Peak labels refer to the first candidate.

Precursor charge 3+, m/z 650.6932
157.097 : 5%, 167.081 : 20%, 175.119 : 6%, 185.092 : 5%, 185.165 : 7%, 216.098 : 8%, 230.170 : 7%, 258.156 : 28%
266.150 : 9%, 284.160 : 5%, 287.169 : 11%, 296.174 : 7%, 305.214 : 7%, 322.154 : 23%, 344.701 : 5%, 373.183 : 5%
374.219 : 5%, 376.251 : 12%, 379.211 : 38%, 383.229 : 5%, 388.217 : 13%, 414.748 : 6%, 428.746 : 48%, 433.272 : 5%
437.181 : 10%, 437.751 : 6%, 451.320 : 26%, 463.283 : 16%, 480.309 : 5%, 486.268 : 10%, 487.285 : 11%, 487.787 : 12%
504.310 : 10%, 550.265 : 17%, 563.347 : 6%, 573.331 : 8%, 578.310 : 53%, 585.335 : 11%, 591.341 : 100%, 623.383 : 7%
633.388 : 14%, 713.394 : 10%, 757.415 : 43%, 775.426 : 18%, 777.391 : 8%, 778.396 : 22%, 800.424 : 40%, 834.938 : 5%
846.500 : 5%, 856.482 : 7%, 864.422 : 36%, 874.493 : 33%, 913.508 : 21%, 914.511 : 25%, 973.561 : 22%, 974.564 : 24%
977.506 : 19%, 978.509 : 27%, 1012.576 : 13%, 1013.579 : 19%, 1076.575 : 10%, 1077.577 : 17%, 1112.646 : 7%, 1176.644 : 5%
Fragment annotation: {"y_1+ +R": 175.119, "y_2+ +M(+15.99)": 322.154, "y_3+ +D": 437.181, "y_4+ +I": 550.265, "y_6+ +QV": 777.391, "y_7+ +S": 864.422, "y_8+ +I": 977.506, "y_9+ +V": 1076.575, "b_1+ +(+304.21)-A": 376.251, "b_2+ +S": 463.283, "b_3+ +Q": 591.341, "b_5+ +PS": 775.426, "b_6+ +V": 874.493, "b_7+ +V": 973.561, "y_2-CH4SO+": 258.156, "y_3-CH4SO+": 373.183, "y_4-CH4SO+": 486.268, "y_5-CH4SO+": 585.335, "y_6-CH4SO+": 713.394, "y_7-CH4SO+": 800.424, "y_8-CH4SO+": 913.508, "y_9-CH4SO+": 1012.576, "b_3-H2O+": 573.331, "b_5-H2O+": 757.415, "b_6-H2O+": 856.482, "a_3+": 563.347, "a_6+": 846.500, "internal PSV-H2O": 266.150, "internal PSV": 284.160, "internal PSVV": 383.229, "tag ion": 305.214, "b_7+ isotope": 974.564}
Proposed peptide: (+304.21)-ASQPSVVISQVIDM(+15.99)R - 99%
PTMs: a TMTpro tag on the N-terminus and oxidation on M14 | Precursor error: +0.1 ppm | Cleavages seen: 12 of 14 | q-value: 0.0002 | Protein: Serine/threonine-protein kinase MRCK alpha (CDC42BPA, Q5VT25) | Location: 1123-1137 | Protein's organism: Homo sapiens | Order not fixed by the main ion series: P4-S5, Q10-V11

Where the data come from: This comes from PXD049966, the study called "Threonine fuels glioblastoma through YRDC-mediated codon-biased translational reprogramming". Species sampled: Homo sapiens. Experimental condition: strain: GSC456; material: glioblastoma stem cells; health: glioblastoma; fraction: 04. The proteins were cleaved with trypsin. Note that the data were acquired on Orbitrap Fusion Lumos with HCD fragmentation.